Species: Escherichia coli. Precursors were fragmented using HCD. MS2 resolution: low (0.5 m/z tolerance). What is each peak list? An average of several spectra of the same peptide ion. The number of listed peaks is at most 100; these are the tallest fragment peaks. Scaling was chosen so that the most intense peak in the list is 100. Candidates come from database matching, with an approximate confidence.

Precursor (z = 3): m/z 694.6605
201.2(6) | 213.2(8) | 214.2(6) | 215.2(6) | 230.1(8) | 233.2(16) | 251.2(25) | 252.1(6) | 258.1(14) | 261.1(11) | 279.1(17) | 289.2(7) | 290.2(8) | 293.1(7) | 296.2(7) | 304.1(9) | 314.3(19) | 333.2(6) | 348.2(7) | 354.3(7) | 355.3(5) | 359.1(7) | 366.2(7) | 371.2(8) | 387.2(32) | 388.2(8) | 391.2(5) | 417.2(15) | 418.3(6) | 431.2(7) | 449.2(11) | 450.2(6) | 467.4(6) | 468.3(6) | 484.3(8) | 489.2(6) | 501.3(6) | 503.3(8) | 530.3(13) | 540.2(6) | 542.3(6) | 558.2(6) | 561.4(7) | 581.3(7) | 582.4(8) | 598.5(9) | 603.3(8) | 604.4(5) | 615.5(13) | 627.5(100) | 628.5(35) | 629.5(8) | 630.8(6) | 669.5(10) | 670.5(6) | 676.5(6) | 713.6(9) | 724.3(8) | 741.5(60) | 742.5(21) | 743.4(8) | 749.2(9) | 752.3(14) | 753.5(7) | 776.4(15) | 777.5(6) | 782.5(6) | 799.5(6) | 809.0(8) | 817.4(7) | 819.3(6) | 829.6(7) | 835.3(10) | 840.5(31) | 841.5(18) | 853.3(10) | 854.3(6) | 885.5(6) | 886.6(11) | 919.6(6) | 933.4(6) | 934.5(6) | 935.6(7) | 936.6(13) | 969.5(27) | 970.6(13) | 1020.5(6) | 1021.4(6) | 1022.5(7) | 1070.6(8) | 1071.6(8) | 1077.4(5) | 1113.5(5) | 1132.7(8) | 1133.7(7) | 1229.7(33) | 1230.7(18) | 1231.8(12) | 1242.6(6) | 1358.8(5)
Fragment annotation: 251.2 -> a2; 261.1 -> b2-H2O; 279.1 -> b2; 304.1 -> y2; 314.3 -> y5 2+; 348.2 -> b3-H2O; 366.2 -> b3; 371.2 -> y6 2+; 417.2 -> y3; 449.2 -> b4-H2O; 530.3 -> y4; 615.5 -> y10 2+; 627.5 -> y5; 628.5 -> y5 iso1; 724.3 -> b6; 741.5 -> y6; 742.5 -> y6 iso1; 835.3 -> b7-H2O; 840.5 -> y7; 841.5 -> y7 iso1; 853.3 -> b7; 854.3 -> b7 iso1; 969.5 -> y8; 970.6 -> y8 iso1; 1113.5 -> b9; 1132.7 -> y9; 1229.7 -> y10; 1230.7 -> y10 iso1; 1242.6 -> b10; 1358.8 -> y11
Peptide call: MFSTPC(cam)EPYEVNPILER
Assignment confidence: firm, 99%
Runners-up: -
Formula: C92H140N22O29S2 | Intensity explained: 51% | Backbone bonds with an ion: 12 of 16 | Protein match: Citrate synthase (gltA, P0ABH7) | Protein positions: 202-218